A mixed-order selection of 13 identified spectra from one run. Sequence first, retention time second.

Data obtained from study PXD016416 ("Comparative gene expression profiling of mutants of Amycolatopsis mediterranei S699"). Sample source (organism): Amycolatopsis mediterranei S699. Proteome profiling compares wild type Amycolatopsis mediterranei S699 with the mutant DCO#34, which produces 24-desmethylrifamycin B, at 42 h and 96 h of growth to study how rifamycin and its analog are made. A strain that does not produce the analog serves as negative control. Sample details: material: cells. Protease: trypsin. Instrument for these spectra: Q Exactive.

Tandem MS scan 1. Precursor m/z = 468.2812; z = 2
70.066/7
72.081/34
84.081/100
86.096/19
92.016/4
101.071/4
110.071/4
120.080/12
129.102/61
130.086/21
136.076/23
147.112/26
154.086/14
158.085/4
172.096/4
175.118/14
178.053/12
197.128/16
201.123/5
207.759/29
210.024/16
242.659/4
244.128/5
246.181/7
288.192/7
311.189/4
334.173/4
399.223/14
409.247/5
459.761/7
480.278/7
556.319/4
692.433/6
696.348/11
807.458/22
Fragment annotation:
y1	147.112
y2	246.181
y3	409.247
y4	480.278
y6	692.433
y7	807.458
b2	244.128
y1-H2O	129.102
y1-NH3	130.086
p-NH3++	459.761
internal-VAY	334.173
internal-DIVA	399.223
imm(V)	72.081
imm(K-NH3)	84.081
imm(L/I)	86.096
imm(Y)	136.076
Assignment: KDIVAYVK
Certainty: 99%
Eluted at 30.3 min

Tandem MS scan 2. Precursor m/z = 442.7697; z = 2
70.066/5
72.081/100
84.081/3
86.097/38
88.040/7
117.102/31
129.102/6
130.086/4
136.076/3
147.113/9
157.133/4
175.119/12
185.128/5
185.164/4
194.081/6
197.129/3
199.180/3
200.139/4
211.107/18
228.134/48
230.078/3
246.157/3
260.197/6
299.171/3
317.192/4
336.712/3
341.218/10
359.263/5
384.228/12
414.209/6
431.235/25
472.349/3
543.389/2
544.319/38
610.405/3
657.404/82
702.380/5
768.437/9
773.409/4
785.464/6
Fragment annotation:
y1	175.119
y2	246.157
y3	317.192
y4	431.235
y5	544.319
y6	657.404
y7	785.464
b2	228.134
b3	341.218
y4-NH3	414.209
y7-NH3	768.437
b2-NH3	211.107
a2	200.139
internal-INA	299.171
imm(V)	72.081
imm(L/I)	86.097
Assignment: VQLINAAR
Certainty: 99%
Eluted at 31.5 min

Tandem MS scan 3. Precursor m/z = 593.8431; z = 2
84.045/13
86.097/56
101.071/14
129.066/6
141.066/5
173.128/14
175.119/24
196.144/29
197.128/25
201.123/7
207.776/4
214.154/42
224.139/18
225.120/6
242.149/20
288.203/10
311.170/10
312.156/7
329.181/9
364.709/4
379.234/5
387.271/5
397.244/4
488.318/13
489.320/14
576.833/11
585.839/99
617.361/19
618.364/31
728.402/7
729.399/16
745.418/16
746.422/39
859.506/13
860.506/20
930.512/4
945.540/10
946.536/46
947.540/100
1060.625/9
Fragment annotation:
y1	175.119
y2	288.203
y3	387.271
y4	488.318
y5	617.361
y6	745.418
y8	945.540
b2	242.149
b3	329.181
b2-H2O	224.139
b2-NH3	225.120
b3-H2O	311.170
b3-NH3	312.156
a1	101.071
a2	214.154
imm(E-H2O)	84.045
imm(L/I)	86.097
Assignment: QLSLQETVLR
Certainty: 99%
Eluted at 49.8 min

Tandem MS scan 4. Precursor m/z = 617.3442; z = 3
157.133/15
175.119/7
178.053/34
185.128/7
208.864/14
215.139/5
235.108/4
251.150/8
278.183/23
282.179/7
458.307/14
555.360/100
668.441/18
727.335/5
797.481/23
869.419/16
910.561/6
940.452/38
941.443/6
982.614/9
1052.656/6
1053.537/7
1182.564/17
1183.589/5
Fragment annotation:
y1	175.119
y4	458.307
y5	555.360
y5++	278.183
y6	668.441
y7	797.481
y8	910.561
y10	1052.656
b2	185.128
b6	727.335
b8	869.419
b9	940.452
b10	1053.537
b11	1182.564
a2	157.133
internal-LPA	282.179
Assignment: LAEFEHAAAIELPALVR
Certainty: 99%
Eluted at 50.5 min

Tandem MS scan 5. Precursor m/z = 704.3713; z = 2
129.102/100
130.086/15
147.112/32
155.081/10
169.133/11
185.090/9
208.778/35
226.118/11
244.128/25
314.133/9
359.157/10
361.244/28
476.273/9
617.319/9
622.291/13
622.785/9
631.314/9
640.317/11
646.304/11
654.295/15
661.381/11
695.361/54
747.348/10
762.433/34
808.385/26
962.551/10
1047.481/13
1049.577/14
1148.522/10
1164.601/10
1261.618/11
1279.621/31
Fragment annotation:
y1	147.112
y3	361.244
y4	476.273
y6	661.381
y7	762.433
y9	962.551
y10	1049.577
y11	1164.601
y12	1279.621
y12++	640.317
b2	244.128
b3	359.157
b6	646.304
b7	747.348
b10	1047.481
b11	1148.522
b12	1261.618
b12++	631.314
y1-H2O	129.102
y1-NH3	130.086
b2-H2O	226.118
p-H2O++	695.361
Assignment: KDDSSITGKDTLK
Certainty: 99%
Eluted at 24.1 min

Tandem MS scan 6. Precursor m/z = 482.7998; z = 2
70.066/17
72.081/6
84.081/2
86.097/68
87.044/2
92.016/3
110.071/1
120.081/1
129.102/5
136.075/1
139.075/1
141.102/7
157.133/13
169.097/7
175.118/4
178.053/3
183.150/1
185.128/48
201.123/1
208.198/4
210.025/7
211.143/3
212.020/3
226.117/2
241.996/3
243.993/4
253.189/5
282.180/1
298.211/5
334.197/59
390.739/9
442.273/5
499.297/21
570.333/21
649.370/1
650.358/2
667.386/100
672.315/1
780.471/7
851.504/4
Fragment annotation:
y1	175.118
y4	442.273
y5	499.297
y6	570.333
y7	667.386
y7++	334.197
y8	780.471
y8++	390.739
y9	851.504
b2	185.128
b3	298.211
y7-NH3	650.358
a2	157.133
internal-PA-CO	141.102
internal-PA	169.097
internal-LP-CO	183.150
internal-LP	211.143
internal-PAG	226.117
internal-ALP	282.180
imm(P)	70.066
imm(L/I)	86.097
Assignment: LALPAGPGIR
Certainty: 99%
Eluted at 39.2 min

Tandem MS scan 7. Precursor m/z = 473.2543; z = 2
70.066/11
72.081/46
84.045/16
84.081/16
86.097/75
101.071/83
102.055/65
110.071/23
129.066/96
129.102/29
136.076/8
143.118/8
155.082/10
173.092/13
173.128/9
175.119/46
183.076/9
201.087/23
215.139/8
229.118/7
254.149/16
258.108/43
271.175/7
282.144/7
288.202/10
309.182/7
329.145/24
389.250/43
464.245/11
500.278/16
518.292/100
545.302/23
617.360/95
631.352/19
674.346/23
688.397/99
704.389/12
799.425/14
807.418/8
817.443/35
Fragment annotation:
y1	175.119
y2	288.202
y3	389.250
y4	518.292
y5	617.360
y5++	309.182
y6	688.397
y7	817.443
b2	129.066
b3	258.108
b4	329.145
y2-NH3	271.175
y4-H2O	500.278
y7-H2O	799.425
a2	101.071
p-H2O++	464.245
internal-AE-CO	173.092
internal-AE-H2O	183.076
internal-AE	201.087
internal-TI	215.139
internal-VE	229.118
imm(V)	72.081
imm(E-H2O)	84.045
imm(L/I)	86.097
imm(E)	102.055
Assignment: GAEAVETIR
Certainty: 99%
Eluted at 33.4 min

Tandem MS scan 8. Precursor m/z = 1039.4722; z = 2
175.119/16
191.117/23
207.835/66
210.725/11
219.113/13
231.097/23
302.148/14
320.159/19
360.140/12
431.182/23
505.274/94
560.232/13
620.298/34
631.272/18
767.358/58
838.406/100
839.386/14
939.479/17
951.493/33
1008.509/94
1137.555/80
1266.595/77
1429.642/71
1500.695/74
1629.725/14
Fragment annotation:
y1	175.119
y5	505.274
y6	620.298
y7	767.358
y8	838.406
y9	951.493
y10	1008.509
y11	1137.555
y12	1266.595
y13	1429.642
y14	1500.695
y15	1629.725
b2	219.113
b3	320.159
b3-H2O	302.148
b5-H2O	560.232
b6-H2O	631.272
a2	191.117
internal-TE	231.097
internal-TEE	360.140
Assignment: AFTEEAYEEGLAFDGSSVR
Certainty: 99%
Eluted at 53.6 min

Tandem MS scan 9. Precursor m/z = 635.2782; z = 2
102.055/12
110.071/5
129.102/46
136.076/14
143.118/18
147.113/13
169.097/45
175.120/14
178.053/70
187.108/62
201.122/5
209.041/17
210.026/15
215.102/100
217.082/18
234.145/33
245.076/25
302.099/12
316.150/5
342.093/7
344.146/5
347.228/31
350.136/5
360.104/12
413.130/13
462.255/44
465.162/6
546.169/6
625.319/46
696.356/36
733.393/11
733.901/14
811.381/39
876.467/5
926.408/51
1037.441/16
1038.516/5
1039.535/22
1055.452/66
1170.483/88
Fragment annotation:
y1	147.113
y2	234.145
y3	347.228
y4	462.255
y5	625.319
y6	696.356
y7	811.381
y8	926.408
y9	1055.452
y10	1170.483
b2	215.102
b3	344.146
y1-H2O	129.102
y9-H2O	1037.441
a2	187.108
a3	316.150
internal-LS	201.122
internal-DE-CO	217.082
internal-DE	245.076
internal-DDA	302.099
internal-DED-H2O	342.093
internal-DAY	350.136
internal-DED	360.104
internal-DDAY	465.162
imm(E)	102.055
imm(Y)	136.076
Assignment: VDEDDAYDLSK
Certainty: 99%
Eluted at 32.4 min

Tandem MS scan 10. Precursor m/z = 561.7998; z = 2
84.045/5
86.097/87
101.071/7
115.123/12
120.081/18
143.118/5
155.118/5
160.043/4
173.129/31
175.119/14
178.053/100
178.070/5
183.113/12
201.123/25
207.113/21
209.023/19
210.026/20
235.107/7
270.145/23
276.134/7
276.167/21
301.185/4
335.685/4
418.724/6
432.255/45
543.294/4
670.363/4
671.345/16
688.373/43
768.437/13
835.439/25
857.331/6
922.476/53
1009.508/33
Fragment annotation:
y1	175.119
y2	276.167
y4	432.255
y6	688.373
y7	835.439
y8	922.476
y9	1009.508
b2	201.123
y5-NH3	543.294
y6-H2O	670.363
y6-NH3	671.345
y6-H2O++	335.685
b2-H2O	183.113
b3-H2O	270.145
a2	173.129
internal-SF-CO	207.113
internal-SF	235.107
internal-FQ	276.134
imm(Q-NH3)	84.045
imm(L/I)	86.097
imm(Q)	101.071
imm(F)	120.081
Assignment: LSSFQQGVTR
Certainty: 99%
Eluted at 30.3 min

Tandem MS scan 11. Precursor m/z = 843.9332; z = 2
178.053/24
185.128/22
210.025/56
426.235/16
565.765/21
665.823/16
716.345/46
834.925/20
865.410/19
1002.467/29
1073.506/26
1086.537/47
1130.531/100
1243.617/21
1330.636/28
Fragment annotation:
y8	865.410
y9	1002.467
y10	1073.506
y11	1130.531
y11++	565.765
y12	1243.617
y13	1330.636
y13++	665.823
y14++	716.345
b2	185.128
b5-H2O	426.235
p-H2O++	834.925
Assignment: ALATSLGAHQAFESGAR
Certainty: 99%
Eluted at 35.2 min

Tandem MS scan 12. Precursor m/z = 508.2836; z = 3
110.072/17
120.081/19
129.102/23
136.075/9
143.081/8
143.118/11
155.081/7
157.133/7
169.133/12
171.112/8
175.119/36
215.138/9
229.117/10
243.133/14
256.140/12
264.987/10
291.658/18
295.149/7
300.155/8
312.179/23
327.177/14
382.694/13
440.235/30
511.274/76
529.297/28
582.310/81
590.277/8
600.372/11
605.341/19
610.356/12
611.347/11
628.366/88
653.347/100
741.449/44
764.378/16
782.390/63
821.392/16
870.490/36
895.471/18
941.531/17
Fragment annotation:
y1	175.119
y2	312.179
y3	440.235
y4	511.274
y4++	256.140
y5	582.310
y5++	291.658
y6	653.347
y6++	327.177
y7	782.390
y8	895.471
b5	529.297
b6	628.366
b7	741.449
b8	870.490
b9	941.531
y2-NH3	295.149
y7-H2O	764.378
y7-H2O++	382.694
b6-H2O	610.356
a6	600.372
internal-AA	143.081
internal-GL-CO	143.118
internal-GL	171.112
internal-LT	215.138
internal-EV	229.117
internal-LE	243.133
imm(H)	110.072
Assignment: KGLTEVLEAAAQHR
Certainty: 99%
Eluted at 39.8 min

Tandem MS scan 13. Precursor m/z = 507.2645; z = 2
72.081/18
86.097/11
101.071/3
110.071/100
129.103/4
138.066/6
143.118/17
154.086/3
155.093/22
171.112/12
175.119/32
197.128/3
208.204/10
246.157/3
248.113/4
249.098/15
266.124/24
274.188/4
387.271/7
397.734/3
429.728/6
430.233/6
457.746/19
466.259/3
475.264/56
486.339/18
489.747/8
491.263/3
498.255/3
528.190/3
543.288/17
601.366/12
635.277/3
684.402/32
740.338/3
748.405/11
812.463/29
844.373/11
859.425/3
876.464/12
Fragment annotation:
y1	175.119
y2	274.188
y3	387.271
y4	486.339
y5	601.366
y6	748.405
y7	876.464
b2	266.124
b4	528.190
b6	740.338
y6-CH4SO	684.402
y7-CH4SO	812.463
y7-NH3	859.425
y7-H2O++	429.728
b2-H2O	248.113
b2-NH3	249.098
p-CH4SO++	475.264
p-H2O++	498.255
imm(V)	72.081
imm(L/I)	86.097
imm(Q)	101.071
imm(H)	110.071
y7-H2O++ isotope	430.233
Assignment: HQM[Oxidation]DVIVR
Certainty: 99%
Eluted at 24.4 min